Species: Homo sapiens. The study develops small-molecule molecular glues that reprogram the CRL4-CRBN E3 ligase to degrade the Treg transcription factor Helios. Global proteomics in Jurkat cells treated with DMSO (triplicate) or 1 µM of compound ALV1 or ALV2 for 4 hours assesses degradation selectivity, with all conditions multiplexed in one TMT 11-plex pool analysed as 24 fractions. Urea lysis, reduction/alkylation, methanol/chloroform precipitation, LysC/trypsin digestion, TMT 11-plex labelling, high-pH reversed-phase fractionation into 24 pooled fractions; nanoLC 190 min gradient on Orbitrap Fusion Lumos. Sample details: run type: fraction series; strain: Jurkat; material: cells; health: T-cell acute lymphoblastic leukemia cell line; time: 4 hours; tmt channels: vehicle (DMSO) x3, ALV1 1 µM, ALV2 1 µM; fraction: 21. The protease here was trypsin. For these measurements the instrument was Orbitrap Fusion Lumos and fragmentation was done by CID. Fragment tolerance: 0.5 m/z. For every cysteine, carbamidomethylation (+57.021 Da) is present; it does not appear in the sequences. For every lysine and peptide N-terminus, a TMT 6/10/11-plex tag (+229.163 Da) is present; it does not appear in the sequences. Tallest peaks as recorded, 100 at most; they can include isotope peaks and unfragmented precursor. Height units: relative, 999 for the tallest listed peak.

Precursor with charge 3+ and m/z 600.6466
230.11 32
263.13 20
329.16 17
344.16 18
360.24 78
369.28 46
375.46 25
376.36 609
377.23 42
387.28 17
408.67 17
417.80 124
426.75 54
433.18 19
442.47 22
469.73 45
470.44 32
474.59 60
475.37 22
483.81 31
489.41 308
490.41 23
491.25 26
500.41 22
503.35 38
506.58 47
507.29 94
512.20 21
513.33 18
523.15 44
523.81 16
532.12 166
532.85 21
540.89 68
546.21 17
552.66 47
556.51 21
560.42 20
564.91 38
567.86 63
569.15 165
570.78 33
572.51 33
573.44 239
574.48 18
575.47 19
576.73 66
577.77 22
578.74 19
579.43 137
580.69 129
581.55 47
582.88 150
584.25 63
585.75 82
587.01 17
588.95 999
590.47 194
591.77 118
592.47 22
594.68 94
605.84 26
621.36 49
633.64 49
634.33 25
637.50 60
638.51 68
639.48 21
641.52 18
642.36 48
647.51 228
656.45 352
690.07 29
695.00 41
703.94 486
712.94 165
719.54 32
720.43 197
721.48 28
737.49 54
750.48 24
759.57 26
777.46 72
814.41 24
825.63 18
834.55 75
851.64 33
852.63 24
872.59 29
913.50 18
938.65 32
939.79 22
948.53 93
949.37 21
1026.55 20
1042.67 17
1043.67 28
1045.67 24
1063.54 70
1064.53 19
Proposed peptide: FEDVGGNDM[Oxidation]TLK - confident, 99%
Modified residues: oxidation on M9
Matched intensity: 40%
Backbone bonds with an ion: 9 of 11
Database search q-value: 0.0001
Precursor neutral mass: 1798.918 Da
Residues the ladder does not order: F1-D3
Explained peaks:
376.36	y1
417.80	b6++
483.81	y6++
489.41	y2
490.41	y2 isotope
532.12	b8++ or y8-H2O++
540.89	y8++
573.44	y3-NH3
574.48	y3-NH3 isotope
590.47	y3
594.68	parent-H2O+++
605.84	b9++
621.36	b3
647.51	b10-H2O++
656.45	b10++
720.43	b4
721.48	b4 isotope
737.49	y4
777.46	b5
948.53	b7
949.37	b7 isotope
1063.54	b8
1064.53	b8 isotope